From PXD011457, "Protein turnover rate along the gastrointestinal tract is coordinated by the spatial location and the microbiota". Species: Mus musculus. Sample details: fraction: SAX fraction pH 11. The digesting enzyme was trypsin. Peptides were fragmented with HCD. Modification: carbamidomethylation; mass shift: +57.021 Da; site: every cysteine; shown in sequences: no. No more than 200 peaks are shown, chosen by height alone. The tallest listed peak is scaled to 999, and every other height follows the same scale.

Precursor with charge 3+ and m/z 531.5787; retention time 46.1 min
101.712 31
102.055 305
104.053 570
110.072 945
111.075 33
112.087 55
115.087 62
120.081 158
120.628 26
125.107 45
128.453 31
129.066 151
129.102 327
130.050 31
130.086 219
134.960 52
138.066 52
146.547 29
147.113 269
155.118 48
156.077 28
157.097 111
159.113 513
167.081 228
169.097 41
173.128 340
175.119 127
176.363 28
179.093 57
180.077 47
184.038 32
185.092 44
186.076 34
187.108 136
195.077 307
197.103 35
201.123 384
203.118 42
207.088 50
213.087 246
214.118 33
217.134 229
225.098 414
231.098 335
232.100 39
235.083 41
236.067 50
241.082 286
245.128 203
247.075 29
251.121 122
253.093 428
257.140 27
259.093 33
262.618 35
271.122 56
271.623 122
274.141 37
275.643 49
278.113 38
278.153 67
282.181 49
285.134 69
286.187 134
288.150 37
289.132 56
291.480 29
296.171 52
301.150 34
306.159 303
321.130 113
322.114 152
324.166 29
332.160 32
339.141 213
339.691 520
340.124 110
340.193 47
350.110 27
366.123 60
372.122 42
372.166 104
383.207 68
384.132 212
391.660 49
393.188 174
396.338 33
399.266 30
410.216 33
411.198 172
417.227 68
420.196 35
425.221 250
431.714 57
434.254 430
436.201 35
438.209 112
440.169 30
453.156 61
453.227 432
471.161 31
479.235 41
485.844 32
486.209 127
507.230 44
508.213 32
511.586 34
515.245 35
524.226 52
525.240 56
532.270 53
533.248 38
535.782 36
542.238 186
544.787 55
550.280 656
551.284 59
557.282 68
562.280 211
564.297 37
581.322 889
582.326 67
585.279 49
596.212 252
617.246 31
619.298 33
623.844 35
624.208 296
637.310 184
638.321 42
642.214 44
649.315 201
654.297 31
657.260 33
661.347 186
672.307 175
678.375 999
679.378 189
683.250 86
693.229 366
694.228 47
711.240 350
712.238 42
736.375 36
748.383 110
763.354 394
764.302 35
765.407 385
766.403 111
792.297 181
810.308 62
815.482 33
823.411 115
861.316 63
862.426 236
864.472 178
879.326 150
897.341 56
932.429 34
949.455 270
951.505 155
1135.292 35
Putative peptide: EEMDHSVSPFMRK
Certainty: very strong
Lower-ranked matches: -
Mods: none
Molecular formula: C67H105N19O22S2
Precursor error: +1.2 ppm
Bonds covered: 9 of 12
From protein: Sulfotransferase 1 family member D1 (Sult1d1, Q3UZZ6)
Peaks accounted for:
147.113	y_1
434.254	y_3
581.322	y_4
678.375	y_5
339.691	y_5(2+)
765.407	y_6
383.207	y_6(2+)
864.472	y_7
951.505	y_8
544.787	y_9(2+)
259.093	b_2
642.214	b_5
129.102	y_1-H2O
130.086	y_1-NH3
286.187	y_2-NH3
417.227	y_3-NH3
564.297	y_4-NH3
661.347	y_5-NH3
748.383	y_6-NH3
535.782	y_9-H2O(2+)
241.082	b_2-H2O
372.122	b_3-H2O
624.208	b_5-H2O
711.240	b_6-H2O
810.308	b_7-H2O
897.341	b_8-H2O
102.055	a_1
231.098	a_2
157.097	internal SP-CO
159.113	internal SV-CO
167.081	internal SP-H2O
169.097	internal SV-H2O
185.092	internal SP
187.108	internal SV
197.103	internal HS-CO
207.088	internal HS-H2O
217.134	internal PF-CO
225.098	internal HS
245.128	internal PF
247.075	internal MD
253.093	internal DH
274.141	internal SVS
288.150	internal MR
322.114	internal DHS-H2O
324.166	internal HSV
332.160	internal SPF
340.124	internal DHS
384.132	internal MDH
411.198	internal HSVS
532.270	internal PFMR
104.053	immonium M
110.072	immonium H
112.087	immonium R-NH3
120.081	immonium F
111.075	immonium H isotope
232.100	a_2 isotope
340.193	y_5(2+) isotope
582.326	y_4 isotope
679.378	y_5 isotope
712.238	b_6-H2O isotope
766.403	y_6 isotope